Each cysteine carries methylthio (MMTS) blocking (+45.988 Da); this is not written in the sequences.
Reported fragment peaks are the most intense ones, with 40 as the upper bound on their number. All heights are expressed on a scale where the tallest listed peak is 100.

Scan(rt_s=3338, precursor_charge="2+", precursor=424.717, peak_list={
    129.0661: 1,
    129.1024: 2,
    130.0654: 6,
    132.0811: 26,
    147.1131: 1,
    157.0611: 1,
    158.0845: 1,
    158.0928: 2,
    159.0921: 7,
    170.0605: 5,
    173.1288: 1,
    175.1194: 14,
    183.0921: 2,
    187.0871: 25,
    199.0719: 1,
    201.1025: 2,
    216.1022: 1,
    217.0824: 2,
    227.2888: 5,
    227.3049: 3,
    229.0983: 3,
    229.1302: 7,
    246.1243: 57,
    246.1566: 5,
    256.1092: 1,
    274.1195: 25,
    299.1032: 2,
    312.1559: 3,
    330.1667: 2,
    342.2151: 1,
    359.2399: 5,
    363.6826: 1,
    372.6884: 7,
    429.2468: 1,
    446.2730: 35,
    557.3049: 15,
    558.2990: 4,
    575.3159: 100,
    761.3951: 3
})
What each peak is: 158.0928 (y1-NH3), 159.0921 (immonium W), 175.1194 (y1), 199.0719 (int ES-H2O), 217.0824 (int ES), 229.1302 (y2-NH3), 246.1243 (a2), 246.1566 (y2), 256.1092 (b2-H2O), 274.1195 (b2), 312.1559 (int ESL-H2O), 330.1667 (int ESL), 342.2151 (y3-NH3), 359.2399 (y3), 372.6884 (y6-NH3++), 429.2468 (y4-NH3), 446.2730 (y4), 557.3049 (y5-H2O), 575.3159 (y5), 761.3951 (y6)
Peptide call: SWESLAR
How sure: confident
Mods: none
Elemental formula: C37H57N11O12
Monoisotopic mass: 847.4188 Da
Share of listed intensity explained: 77%
Precursor neutral mass: 847.419 Da
Residues whose order the peaks leave open: none

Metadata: The sample was prepared from Arabidopsis thaliana. Conditions of this sample: strain: Col-0; material: seedlings, 7-day-old; extract: streptavidin pull-down of biotinylated proteins, on-bead trypsin digest. Peptides were produced with trypsin as the protease. Measured on Orbitrap Exploris 480 (HCD).